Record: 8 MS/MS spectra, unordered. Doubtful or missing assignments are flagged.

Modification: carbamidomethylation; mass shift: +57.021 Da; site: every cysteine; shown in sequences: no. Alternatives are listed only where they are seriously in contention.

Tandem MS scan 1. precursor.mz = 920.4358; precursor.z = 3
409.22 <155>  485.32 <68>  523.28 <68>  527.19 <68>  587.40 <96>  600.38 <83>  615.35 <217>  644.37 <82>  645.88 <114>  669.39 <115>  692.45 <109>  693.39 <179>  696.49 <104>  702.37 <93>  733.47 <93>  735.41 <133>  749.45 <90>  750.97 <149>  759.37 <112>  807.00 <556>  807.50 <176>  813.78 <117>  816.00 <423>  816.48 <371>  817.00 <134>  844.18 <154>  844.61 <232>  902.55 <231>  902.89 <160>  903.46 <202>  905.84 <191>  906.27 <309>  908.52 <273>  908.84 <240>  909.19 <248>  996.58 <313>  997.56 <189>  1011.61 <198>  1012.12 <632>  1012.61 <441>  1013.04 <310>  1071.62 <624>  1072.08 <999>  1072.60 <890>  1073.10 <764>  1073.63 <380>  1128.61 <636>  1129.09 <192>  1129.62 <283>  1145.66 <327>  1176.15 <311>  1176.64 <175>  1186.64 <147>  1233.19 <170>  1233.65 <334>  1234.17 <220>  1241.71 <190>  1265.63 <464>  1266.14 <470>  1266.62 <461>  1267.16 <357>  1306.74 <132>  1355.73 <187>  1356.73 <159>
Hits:
#1 TSDPHSATAQFFINLTDNEFLDFK picked at isotope +1, 35%
#2 TSDPHSATAQFFIN(+0.98)LTDNEFLDFK, 20%
#3 TSDPHSATAQFFINLTDN(+0.98)EFLDFK, 15%
Precursor neutral mass: 2758.286 Da (M+1 peak)
Peak annotations, assuming the first:
409.22 <155>(y3)  485.32 <68>(?)  523.28 <68>(?)  527.19 <68>(?)  587.40 <96>(?)  600.38 <83>(?)  615.35 <217>(?)  644.37 <82>(?)  645.88 <114>(b12++)  669.39 <115>(y5)  692.45 <109>(?)  693.39 <179>(b13-H2O++)  696.49 <104>(b7)  702.37 <93>(b13++)  733.47 <93>(?)  735.41 <133>(?)  749.45 <90>(?)  750.97 <149>(?)  759.37 <112>(b14++)  807.00 <556>(b15-H2O++)  807.50 <176>(?)  813.78 <117>(?)  816.00 <423>(b15++)  816.48 <371>(?)  817.00 <134>(?)  844.18 <154>(?)  844.61 <232>(?)  902.55 <231>(?)  902.89 <160>(?)  903.46 <202>(?)  905.84 <191>(?)  906.27 <309>(?)  908.52 <273>(?)  908.84 <240>(?)  909.19 <248>(?)  996.58 <313>(b10)  997.56 <189>(b10 13C)  1011.61 <198>(?)  1012.12 <632>(?)  1012.61 <441>(?)  1013.04 <310>(?)  1071.62 <624>(?)  1072.08 <999>(?)  1072.60 <890>(?)  1073.10 <764>(?)  1073.63 <380>(?)  1128.61 <636>(y9)  1129.09 <192>(?)  1129.62 <283>(?)  1145.66 <327>(?)  1176.15 <311>(?)  1176.64 <175>(?)  1186.64 <147>(?)  1233.19 <170>(b22++)  1233.65 <334>(?)  1234.17 <220>(?)  1241.71 <190>(y10)  1265.63 <464>(?)  1266.14 <470>(?)  1266.62 <461>(?)  1267.16 <357>(?)  1306.74 <132>(b23++)  1355.73 <187>(y11)  1356.73 <159>(y11 13C)

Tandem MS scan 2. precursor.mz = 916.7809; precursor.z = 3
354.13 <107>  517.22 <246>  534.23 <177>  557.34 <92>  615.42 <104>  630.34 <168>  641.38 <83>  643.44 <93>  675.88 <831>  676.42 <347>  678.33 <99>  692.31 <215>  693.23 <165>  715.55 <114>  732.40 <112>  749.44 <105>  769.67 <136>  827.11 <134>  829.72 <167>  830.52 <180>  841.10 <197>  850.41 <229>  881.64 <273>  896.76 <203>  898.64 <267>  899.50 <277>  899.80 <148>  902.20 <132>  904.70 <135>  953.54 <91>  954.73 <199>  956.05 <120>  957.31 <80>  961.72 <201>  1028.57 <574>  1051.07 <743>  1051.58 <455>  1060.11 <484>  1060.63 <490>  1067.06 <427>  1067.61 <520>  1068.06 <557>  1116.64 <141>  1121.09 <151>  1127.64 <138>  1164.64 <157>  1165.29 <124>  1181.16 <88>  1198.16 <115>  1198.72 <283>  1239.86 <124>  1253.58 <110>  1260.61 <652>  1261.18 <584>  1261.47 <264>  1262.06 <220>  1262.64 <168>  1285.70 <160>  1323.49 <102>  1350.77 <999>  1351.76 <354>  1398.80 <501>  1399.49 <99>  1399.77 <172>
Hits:
#1 (+43.01)-FYYLPILSNMIPADPEMSAYIEK, 40%
Precursor neutral mass: 2747.321 Da
Peak annotations:
354.13 <107>(b2)  517.22 <246>(b3)  534.23 <177>(?)  557.34 <92>(?)  615.42 <104>(?)  630.34 <168>(b4)  641.38 <83>(?)  643.44 <93>(?)  675.88 <831>(y12++)  676.42 <347>(?)  678.33 <99>(?)  692.31 <215>(?)  693.23 <165>(?)  715.55 <114>(?)  732.40 <112>(y13++)  749.44 <105>(?)  769.67 <136>(?)  827.11 <134>(?)  829.72 <167>(?)  830.52 <180>(?)  841.10 <197>(?)  850.41 <229>(?)  881.64 <273>(?)  896.76 <203>(?)  898.64 <267>(y16++)  899.50 <277>(?)  899.80 <148>(?)  902.20 <132>(?)  904.70 <135>(?)  953.54 <91>(b7 or y8-NH3)  954.73 <199>(b16++)  956.05 <120>(?)  957.31 <80>(?)  961.72 <201>(?)  1028.57 <574>(?)  1051.07 <743>(?)  1051.58 <455>(?)  1060.11 <484>(y19++)  1060.63 <490>(?)  1067.06 <427>(?)  1067.61 <520>(y9)  1068.06 <557>(?)  1116.64 <141>(y20++)  1121.09 <151>(?)  1127.64 <138>(?)  1164.64 <157>(y10-H2O)  1165.29 <124>(?)  1181.16 <88>(?)  1198.16 <115>(y21++)  1198.72 <283>(?)  1239.86 <124>(?)  1253.58 <110>(y11)  1260.61 <652>(?)  1261.18 <584>(?)  1261.47 <264>(?)  1262.06 <220>(?)  1262.64 <168>(?)  1285.70 <160>(b10)  1323.49 <102>(?)  1350.77 <999>(y12)  1351.76 <354>(y12 13C)  1398.80 <501>(b11)  1399.49 <99>(?)  1399.77 <172>(?)

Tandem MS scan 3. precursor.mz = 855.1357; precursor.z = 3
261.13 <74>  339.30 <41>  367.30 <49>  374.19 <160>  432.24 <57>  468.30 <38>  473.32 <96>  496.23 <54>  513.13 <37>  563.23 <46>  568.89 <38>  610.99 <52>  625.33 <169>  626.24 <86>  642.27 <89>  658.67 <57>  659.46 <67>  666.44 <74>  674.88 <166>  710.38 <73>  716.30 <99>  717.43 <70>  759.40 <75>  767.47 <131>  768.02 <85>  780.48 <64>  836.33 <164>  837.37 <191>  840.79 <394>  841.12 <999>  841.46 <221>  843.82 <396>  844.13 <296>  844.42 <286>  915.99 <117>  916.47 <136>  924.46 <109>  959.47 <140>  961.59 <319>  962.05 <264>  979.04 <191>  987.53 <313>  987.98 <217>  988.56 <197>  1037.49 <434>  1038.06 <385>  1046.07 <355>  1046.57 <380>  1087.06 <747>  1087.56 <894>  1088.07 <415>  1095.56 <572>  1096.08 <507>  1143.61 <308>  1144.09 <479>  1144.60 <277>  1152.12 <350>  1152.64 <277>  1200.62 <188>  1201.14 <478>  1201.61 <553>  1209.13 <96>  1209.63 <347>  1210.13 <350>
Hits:
#1 (+43.01)-RAIEEPLRQIVANAGGEGSVVLNK, 85%
Calculated mass: 2562.3878 Da
Protein: Chaperonin GroEL (groEL, A0A1E7YW66)
Position in protein: 445-468
Organism: Acidithiobacillus caldus
Precursor neutral mass: 2562.385 Da
Peak annotations:
261.13 <74>(y2)  339.30 <41>(?)  367.30 <49>(b3-NH3)  374.19 <160>(y3)  432.24 <57>(?)  468.30 <38>(?)  473.32 <96>(y4)  496.23 <54>(b4-NH3)  513.13 <37>(b4)  563.23 <46>(?)  568.89 <38>(b9++)  610.99 <52>(?)  625.33 <169>(b5-NH3 or b10++)  626.24 <86>(?)  642.27 <89>(b5)  658.67 <57>(?)  659.46 <67>(y6)  666.44 <74>(?)  674.88 <166>(b11++)  710.38 <73>(b12++)  716.30 <99>(y7)  717.43 <70>(?)  759.40 <75>(?)  767.47 <131>(b13++)  768.02 <85>(?)  780.48 <64>(?)  836.33 <164>(?)  837.37 <191>(?)  840.79 <394>(?)  841.12 <999>(?)  841.46 <221>(?)  843.82 <396>(?)  844.13 <296>(?)  844.42 <286>(?)  915.99 <117>(?)  916.47 <136>(?)  924.46 <109>(b17++)  959.47 <140>(y10)  961.59 <319>(y19++)  962.05 <264>(?)  979.04 <191>(?)  987.53 <313>(b19-H2O++)  987.98 <217>(?)  988.56 <197>(?)  1037.49 <434>(?)  1038.06 <385>(?)  1046.07 <355>(b20++)  1046.57 <380>(?)  1087.06 <747>(?)  1087.56 <894>(?)  1088.07 <415>(?)  1095.56 <572>(b21++)  1096.08 <507>(?)  1143.61 <308>(?)  1144.09 <479>(?)  1144.60 <277>(?)  1152.12 <350>(b22++)  1152.64 <277>(?)  1200.62 <188>(b23-NH3++ or b23-H2O++)  1201.14 <478>(?)  1201.61 <553>(?)  1209.13 <96>(?)  1209.63 <347>(b23++)  1210.13 <350>(?)

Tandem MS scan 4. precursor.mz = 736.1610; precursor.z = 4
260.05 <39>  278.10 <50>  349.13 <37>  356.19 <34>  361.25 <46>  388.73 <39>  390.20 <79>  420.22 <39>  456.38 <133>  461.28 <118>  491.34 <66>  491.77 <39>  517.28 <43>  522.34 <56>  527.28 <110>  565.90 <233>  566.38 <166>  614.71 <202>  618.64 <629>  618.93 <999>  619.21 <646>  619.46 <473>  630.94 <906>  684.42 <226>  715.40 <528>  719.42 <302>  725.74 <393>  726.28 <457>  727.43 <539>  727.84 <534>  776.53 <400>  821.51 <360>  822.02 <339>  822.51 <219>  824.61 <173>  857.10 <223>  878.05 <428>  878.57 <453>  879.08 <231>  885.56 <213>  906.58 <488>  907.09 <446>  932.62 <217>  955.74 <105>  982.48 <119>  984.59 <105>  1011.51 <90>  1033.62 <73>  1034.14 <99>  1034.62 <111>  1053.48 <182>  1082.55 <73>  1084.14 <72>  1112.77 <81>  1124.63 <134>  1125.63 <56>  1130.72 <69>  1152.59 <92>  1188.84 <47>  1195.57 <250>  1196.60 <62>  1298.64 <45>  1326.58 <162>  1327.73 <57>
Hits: no reliable match
Precursor neutral mass: 2940.615 Da

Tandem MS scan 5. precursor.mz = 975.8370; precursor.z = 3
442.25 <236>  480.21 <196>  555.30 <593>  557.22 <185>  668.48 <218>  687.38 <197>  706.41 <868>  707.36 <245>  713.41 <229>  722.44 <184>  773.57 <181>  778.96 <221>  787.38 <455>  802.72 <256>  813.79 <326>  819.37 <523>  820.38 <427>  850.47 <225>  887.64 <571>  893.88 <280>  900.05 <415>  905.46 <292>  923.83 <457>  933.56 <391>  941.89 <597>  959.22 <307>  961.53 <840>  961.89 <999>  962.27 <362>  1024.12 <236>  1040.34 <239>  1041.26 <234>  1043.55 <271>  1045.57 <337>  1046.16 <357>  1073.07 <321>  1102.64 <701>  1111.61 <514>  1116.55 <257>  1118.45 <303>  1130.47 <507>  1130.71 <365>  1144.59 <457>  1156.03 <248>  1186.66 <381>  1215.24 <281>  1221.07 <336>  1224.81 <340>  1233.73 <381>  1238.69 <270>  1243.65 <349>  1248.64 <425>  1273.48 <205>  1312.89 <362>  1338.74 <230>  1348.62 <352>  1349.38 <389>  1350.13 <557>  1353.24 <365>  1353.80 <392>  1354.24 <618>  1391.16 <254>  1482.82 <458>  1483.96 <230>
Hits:
#1 (+43.01)-GIEVLLLSDRVDEWLTSHLPEFEGK, 85%
Calculated mass: 2924.4920 Da
Protein: Chaperone protein HtpG (htpG, A0A1E7YLV1)
Position in protein: 454-478
Organism: Acidithiobacillus caldus
Precursor neutral mass: 2924.489 Da
Peak annotations:
442.25 <236>(b4)  480.21 <196>(y4)  555.30 <593>(b5)  557.22 <185>(?)  668.48 <218>(b6 or b12-H2O++)  687.38 <197>(?)  706.41 <868>(y6)  707.36 <245>(y6 13C)  713.41 <229>(y12-H2O++)  722.44 <184>(y12++)  773.57 <181>(?)  778.96 <221>(?)  787.38 <455>(y13++)  802.72 <256>(?)  813.79 <326>(?)  819.37 <523>(y7)  820.38 <427>(?)  850.47 <225>(b8-H2O)  887.64 <571>(?)  893.88 <280>(y15++)  900.05 <415>(?)  905.46 <292>(?)  923.83 <457>(?)  933.56 <391>(?)  941.89 <597>(b16++)  959.22 <307>(?)  961.53 <840>(?)  961.89 <999>(?)  962.27 <362>(?)  1024.12 <236>(?)  1040.34 <239>(?)  1041.26 <234>(?)  1043.55 <271>(y9)  1045.57 <337>(?)  1046.16 <357>(?)  1073.07 <321>(y18++)  1102.64 <701>(?)  1111.61 <514>(?)  1116.55 <257>(?)  1118.45 <303>(?)  1130.47 <507>(?)  1130.71 <365>(?)  1144.59 <457>(y10)  1156.03 <248>(?)  1186.66 <381>(?)  1215.24 <281>(?)  1221.07 <336>(?)  1224.81 <340>(?)  1233.73 <381>(?)  1238.69 <270>(b11)  1243.65 <349>(?)  1248.64 <425>(?)  1273.48 <205>(?)  1312.89 <362>(?)  1338.74 <230>(?)  1348.62 <352>(?)  1349.38 <389>(?)  1350.13 <557>(?)  1353.24 <365>(?)  1353.80 <392>(b12)  1354.24 <618>(?)  1391.16 <254>(?)  1482.82 <458>(b13)  1483.96 <230>(b13 13C)

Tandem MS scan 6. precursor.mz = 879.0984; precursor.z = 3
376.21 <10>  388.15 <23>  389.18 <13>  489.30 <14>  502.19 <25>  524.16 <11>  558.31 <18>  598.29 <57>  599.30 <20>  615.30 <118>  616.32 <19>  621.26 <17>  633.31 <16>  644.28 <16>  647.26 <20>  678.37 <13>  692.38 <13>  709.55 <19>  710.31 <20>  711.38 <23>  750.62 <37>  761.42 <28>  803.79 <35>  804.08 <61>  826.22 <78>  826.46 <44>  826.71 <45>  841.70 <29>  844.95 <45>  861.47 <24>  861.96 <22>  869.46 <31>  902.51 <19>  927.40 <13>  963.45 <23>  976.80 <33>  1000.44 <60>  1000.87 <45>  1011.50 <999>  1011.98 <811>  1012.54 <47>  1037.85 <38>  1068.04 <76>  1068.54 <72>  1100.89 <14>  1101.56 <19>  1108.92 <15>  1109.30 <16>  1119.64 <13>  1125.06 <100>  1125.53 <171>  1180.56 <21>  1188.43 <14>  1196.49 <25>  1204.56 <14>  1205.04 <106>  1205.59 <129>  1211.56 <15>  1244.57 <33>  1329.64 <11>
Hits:
#1 LVAAGVLSEADFAAMDQ(+0.98)AIQDEIEK, 40%
#2 LVAAGVLSEADFAAMDQAIQDEIEK picked at isotope +1, 10%
#3 LVAAGVLSEADFAAMDQAIQ(+0.98)DEIEK, 10%
Precursor neutral mass: 2634.273 Da
Peak annotations, assuming the first:
376.21 <10>(?)  388.15 <23>(?)  389.18 <13>(?)  489.30 <14>(?)  502.19 <25>(?)  524.16 <11>(?)  558.31 <18>(?)  598.29 <57>(?)  599.30 <20>(?)  615.30 <118>(y5-H2O)  616.32 <19>(y5-H2O 13C)  621.26 <17>(?)  633.31 <16>(?)  644.28 <16>(?)  647.26 <20>(?)  678.37 <13>(?)  692.38 <13>(?)  709.55 <19>(?)  710.31 <20>(?)  711.38 <23>(b8)  750.62 <37>(?)  761.42 <28>(y6)  803.79 <35>(?)  804.08 <61>(?)  826.22 <78>(?)  826.46 <44>(?)  826.71 <45>(?)  841.70 <29>(?)  844.95 <45>(?)  861.47 <24>(?)  861.96 <22>(?)  869.46 <31>(?)  902.51 <19>(?)  927.40 <13>(?)  963.45 <23>(?)  976.80 <33>(?)  1000.44 <60>(?)  1000.87 <45>(?)  1011.50 <999>(?)  1011.98 <811>(?)  1012.54 <47>(?)  1037.85 <38>(?)  1068.04 <76>(?)  1068.54 <72>(?)  1100.89 <14>(?)  1101.56 <19>(?)  1108.92 <15>(?)  1109.30 <16>(?)  1119.64 <13>(?)  1125.06 <100>(?)  1125.53 <171>(?)  1180.56 <21>(b23++)  1188.43 <14>(?)  1196.49 <25>(?)  1204.56 <14>(?)  1205.04 <106>(?)  1205.59 <129>(?)  1211.56 <15>(?)  1244.57 <33>(b13)  1329.64 <11>(?)

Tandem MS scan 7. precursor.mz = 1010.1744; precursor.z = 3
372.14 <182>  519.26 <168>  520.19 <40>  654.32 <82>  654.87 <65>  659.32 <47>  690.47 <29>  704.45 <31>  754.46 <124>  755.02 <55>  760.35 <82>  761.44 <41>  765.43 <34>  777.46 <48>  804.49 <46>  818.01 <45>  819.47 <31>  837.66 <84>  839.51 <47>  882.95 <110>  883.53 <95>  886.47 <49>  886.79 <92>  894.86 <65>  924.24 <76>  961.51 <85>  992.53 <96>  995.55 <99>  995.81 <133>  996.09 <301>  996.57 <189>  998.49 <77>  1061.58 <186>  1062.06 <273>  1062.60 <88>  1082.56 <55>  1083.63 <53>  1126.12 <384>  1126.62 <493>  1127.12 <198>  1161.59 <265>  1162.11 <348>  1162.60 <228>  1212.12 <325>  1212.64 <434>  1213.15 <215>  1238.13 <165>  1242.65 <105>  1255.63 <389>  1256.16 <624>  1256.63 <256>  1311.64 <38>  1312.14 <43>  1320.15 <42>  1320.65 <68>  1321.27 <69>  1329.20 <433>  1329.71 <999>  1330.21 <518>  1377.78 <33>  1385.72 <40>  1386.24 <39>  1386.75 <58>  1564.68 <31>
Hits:
#1 (+43.01)-SQIFSTAEDNQSAVTVHVLQGERELAR, 40%
Precursor neutral mass: 3027.501 Da
Peak annotations:
372.14 <182>(b3)  519.26 <168>(b4)  520.19 <40>(b4 13C)  654.32 <82>(y11++)  654.87 <65>(?)  659.32 <47>(?)  690.47 <29>(?)  704.45 <31>(?)  754.46 <124>(y13++)  755.02 <55>(?)  760.35 <82>(b7-H2O)  761.44 <41>(b7-H2O 13C)  765.43 <34>(?)  777.46 <48>(?)  804.49 <46>(?)  818.01 <45>(?)  819.47 <31>(?)  837.66 <84>(y23+++)  839.51 <47>(y15++)  882.95 <110>(y16++)  883.53 <95>(?)  886.47 <49>(?)  886.79 <92>(y24+++)  894.86 <65>(?)  924.24 <76>(y25+++)  961.51 <85>(?)  992.53 <96>(?)  995.55 <99>(?)  995.81 <133>(?)  996.09 <301>(?)  996.57 <189>(?)  998.49 <77>(?)  1061.58 <186>(y19++)  1062.06 <273>(?)  1062.60 <88>(?)  1082.56 <55>(?)  1083.63 <53>(?)  1126.12 <384>(y20++)  1126.62 <493>(?)  1127.12 <198>(?)  1161.59 <265>(y21++)  1162.11 <348>(?)  1162.60 <228>(?)  1212.12 <325>(y22++)  1212.64 <434>(?)  1213.15 <215>(?)  1238.13 <165>(?)  1242.65 <105>(?)  1255.63 <389>(y23++)  1256.16 <624>(?)  1256.63 <256>(?)  1311.64 <38>(?)  1312.14 <43>(?)  1320.15 <42>(y24-H2O++)  1320.65 <68>(?)  1321.27 <69>(?)  1329.20 <433>(y24++)  1329.71 <999>(?)  1330.21 <518>(?)  1377.78 <33>(?)  1385.72 <40>(y25++)  1386.24 <39>(?)  1386.75 <58>(?)  1564.68 <31>(?)

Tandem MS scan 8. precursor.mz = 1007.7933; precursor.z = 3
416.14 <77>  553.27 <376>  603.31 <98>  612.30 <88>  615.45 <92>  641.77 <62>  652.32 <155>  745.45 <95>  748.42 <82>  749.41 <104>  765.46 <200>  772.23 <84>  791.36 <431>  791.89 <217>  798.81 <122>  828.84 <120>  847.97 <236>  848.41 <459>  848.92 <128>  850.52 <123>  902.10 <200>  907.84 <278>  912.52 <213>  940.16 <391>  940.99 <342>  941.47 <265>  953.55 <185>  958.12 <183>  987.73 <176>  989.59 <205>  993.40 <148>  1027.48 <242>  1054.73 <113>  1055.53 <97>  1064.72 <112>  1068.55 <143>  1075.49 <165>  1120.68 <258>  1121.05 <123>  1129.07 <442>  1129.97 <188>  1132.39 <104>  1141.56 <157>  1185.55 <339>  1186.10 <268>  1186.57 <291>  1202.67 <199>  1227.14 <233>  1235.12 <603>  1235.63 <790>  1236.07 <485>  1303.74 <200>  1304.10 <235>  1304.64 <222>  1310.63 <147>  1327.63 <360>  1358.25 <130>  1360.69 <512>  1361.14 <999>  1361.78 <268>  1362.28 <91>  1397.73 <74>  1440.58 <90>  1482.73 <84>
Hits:
#1 SGHPGMPMGMADIAEVLWNDFLVHNPAD, 90%
Calculated mass: 3020.3619 Da
Protein: Transketolase (BAE27_14770, A0A1E7YWH2)
Position in protein: 25-52
Organism: Acidithiobacillus caldus
Precursor neutral mass: 3020.358 Da
Peak annotations:
416.14 <77>(y4)  553.27 <376>(y5)  603.31 <98>(?)  612.30 <88>(?)  615.45 <92>(?)  641.77 <62>(b13++)  652.32 <155>(y6)  745.45 <95>(?)  748.42 <82>(y7-NH3)  749.41 <104>(?)  765.46 <200>(y7)  772.23 <84>(?)  791.36 <431>(b16++)  791.89 <217>(?)  798.81 <122>(?)  828.84 <120>(?)  847.97 <236>(b17++)  848.41 <459>(?)  848.92 <128>(?)  850.52 <123>(?)  902.10 <200>(?)  907.84 <278>(?)  912.52 <213>(y8)  940.16 <391>(b26+++)  940.99 <342>(?)  941.47 <265>(?)  953.55 <185>(?)  958.12 <183>(?)  987.73 <176>(?)  989.59 <205>(?)  993.40 <148>(?)  1027.48 <242>(y9)  1054.73 <113>(?)  1055.53 <97>(?)  1064.72 <112>(?)  1068.55 <143>(?)  1075.49 <165>(?)  1120.68 <258>(?)  1121.05 <123>(?)  1129.07 <442>(b21++)  1129.97 <188>(?)  1132.39 <104>(?)  1141.56 <157>(y10)  1185.55 <339>(b22++)  1186.10 <268>(?)  1186.57 <291>(?)  1202.67 <199>(?)  1227.14 <233>(?)  1235.12 <603>(b23++)  1235.63 <790>(?)  1236.07 <485>(?)  1303.74 <200>(?)  1304.10 <235>(b24++)  1304.64 <222>(?)  1310.63 <147>(y11-NH3)  1327.63 <360>(y11)  1358.25 <130>(?)  1360.69 <512>(b25++)  1361.14 <999>(?)  1361.78 <268>(?)  1362.28 <91>(?)  1397.73 <74>(?)  1440.58 <90>(y12)  1482.73 <84>(b15)

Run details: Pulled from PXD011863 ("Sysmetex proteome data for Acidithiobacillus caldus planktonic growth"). organism=Acidithiobacillus caldus. Peptides were produced with trypsin as the protease. Spectra were acquired on LTQ Orbitrap Elite. Fragment m/z values are accurate only to about 0.5.